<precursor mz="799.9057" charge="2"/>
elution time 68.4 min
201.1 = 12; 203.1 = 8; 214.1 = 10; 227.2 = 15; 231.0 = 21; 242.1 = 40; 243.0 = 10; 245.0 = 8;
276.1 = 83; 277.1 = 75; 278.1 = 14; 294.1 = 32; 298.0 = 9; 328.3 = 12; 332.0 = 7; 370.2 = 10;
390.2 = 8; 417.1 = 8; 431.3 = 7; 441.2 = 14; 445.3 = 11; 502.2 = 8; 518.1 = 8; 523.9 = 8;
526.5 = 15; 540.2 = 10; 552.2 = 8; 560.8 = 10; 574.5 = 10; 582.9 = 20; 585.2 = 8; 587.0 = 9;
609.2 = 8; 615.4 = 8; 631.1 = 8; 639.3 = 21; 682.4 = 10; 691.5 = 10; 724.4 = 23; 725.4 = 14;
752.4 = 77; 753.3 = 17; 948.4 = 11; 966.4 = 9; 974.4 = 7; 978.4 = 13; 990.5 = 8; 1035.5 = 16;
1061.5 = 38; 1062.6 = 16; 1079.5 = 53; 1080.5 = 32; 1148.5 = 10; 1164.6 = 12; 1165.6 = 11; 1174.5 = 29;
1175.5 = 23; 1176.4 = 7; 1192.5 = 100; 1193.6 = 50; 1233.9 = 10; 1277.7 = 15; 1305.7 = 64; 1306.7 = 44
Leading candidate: ISDEVAHPETLLQF - 0.99
Modifications: none | Molecular formula: C72H111N17O24 | Calculated mass: 1597.7988 Da | Error: -1.2 ppm | Share of listed intensity explained: 61% | Specificity: one end was not made by the enzyme | Order not fixed by the main ion series: I1-S2, D3-E4, V5-A6, P8-E9, Q13-F14
Fragment assignments: 1192.5 = b11; 276.1 = y2-H2O; 752.4 = b7; 1305.7 = b12; 1079.5 = b10; 1193.6 = b11 M+1; 1306.7 = b12 M+1; 1061.5 = b10-H2O; 294.1 = y2; 1080.5 = b10 M+1; 1174.5 = b11-H2O; 724.4 = a7; 1175.5 = b11-H2O M+1; 753.3 = b7 M+1; 1062.6 = b10-H2O M+1; 1277.7 = a12; 978.4 = b9; 201.1 = b2; 1164.6 = a11; 445.3 = b4; 540.2 = b10(2+); 298.0 = b3-H2O; 615.4 = b6; 390.2 = y3-NH3; 417.1 = a4; 502.2 = y4-H2O

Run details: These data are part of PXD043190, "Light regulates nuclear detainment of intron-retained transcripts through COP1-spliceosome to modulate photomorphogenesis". organism=Arabidopsis thaliana. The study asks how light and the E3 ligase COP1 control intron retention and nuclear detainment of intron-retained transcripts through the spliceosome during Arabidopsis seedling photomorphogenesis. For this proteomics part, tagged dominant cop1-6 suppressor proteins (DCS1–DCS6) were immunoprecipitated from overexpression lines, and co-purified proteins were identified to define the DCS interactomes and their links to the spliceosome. Sample details: genotype: DCS6 overexpression (YFP tag); treatment: immunoprecipitation bait DCS6 (YFP tag). Protease: trypsin. Instrument: Orbitrap Fusion (fragmentation by HCD). Expect fragment mass errors of up to 0.5 m/z.